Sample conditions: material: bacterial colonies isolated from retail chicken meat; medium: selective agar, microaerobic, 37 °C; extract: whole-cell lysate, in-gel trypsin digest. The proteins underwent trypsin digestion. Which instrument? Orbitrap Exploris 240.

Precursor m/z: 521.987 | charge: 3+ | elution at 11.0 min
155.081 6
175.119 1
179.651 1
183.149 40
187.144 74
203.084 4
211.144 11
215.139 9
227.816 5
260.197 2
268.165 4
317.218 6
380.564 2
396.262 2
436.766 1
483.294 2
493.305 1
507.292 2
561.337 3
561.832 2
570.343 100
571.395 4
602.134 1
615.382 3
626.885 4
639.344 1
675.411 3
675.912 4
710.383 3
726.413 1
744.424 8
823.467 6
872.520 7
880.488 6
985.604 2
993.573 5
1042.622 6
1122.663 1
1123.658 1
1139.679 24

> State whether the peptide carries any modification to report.
No modification to report.

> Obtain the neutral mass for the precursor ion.
Subtract 1.00728 from the m/z and multiply the result by 3: 1562.939 Da.

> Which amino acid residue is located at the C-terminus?
Lysine, symbol K.

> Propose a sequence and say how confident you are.
TLPIPGLKENAIGLK, probability 99%

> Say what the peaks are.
{"155.08": "int. PG", "183.15": "int. LP-CO", "187.14": "a2+", "211.14": "int. LP", "215.14": "b2+", "260.20": "y2+", "268.17": "int. IPG", "317.22": "y3+", "396.26": "int. PGLK", "436.77": "y8++", "493.31": "y9++", "561.34": "b6-H2O+", "561.83": "y11-NH3++", "570.34": "y11++", "615.38": "y6+", "626.89": "y12++", "639.34": "int. PGLKEN", "675.41": "y13++", "675.91": "y13++ M+1", "726.41": "y7-H2O+", "744.42": "y7+", "872.52": "y8+", "985.60": "y9+", "1042.62": "y10+", "1139.68": "y11+"}

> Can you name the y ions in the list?
y2, y3, y6, y7, y8, y9, y10, y11, y12 and y13.

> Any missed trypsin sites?
Yes, 1: after K8.

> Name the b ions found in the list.
b2.

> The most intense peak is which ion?
m/z 570.343, ion y11++, the last 11 residues (PGLKENAIGLK), charge 2+.